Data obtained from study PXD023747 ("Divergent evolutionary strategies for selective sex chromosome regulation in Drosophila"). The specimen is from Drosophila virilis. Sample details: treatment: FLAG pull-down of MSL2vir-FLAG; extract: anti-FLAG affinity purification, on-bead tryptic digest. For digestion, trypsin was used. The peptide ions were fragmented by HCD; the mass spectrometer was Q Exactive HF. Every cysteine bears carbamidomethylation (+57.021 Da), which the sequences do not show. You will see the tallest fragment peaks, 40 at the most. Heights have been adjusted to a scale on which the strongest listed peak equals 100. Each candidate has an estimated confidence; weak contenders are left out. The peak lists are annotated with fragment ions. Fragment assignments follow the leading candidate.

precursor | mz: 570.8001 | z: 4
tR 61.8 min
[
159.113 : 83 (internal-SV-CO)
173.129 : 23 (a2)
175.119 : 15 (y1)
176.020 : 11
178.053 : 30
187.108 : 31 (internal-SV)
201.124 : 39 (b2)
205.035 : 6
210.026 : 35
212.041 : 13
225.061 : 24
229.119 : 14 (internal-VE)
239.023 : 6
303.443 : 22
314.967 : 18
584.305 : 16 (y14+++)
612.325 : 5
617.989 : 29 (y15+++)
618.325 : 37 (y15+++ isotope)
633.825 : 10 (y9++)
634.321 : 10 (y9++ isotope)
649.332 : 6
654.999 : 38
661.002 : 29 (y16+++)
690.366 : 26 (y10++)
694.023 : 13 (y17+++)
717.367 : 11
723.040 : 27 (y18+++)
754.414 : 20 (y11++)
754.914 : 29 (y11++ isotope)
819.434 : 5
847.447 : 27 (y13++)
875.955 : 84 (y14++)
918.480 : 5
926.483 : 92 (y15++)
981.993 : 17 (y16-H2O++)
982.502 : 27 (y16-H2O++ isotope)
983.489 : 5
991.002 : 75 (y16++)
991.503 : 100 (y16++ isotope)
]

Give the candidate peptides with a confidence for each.
1) ISVETGGEKIEYRVWNPFR - near certain

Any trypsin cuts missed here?
2, located after K9 and R13.

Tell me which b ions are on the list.
b2.

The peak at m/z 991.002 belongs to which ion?
Ion y16++ is the peak at m/z 991.002: the last 16 residues (ETGGEKIEYRVWNPFR), charge 2+.

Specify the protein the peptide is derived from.
rRNA 2'-O-methyltransferase fibrillarin (Dvir\GJ21690, B4LL69), residues 139 to 157.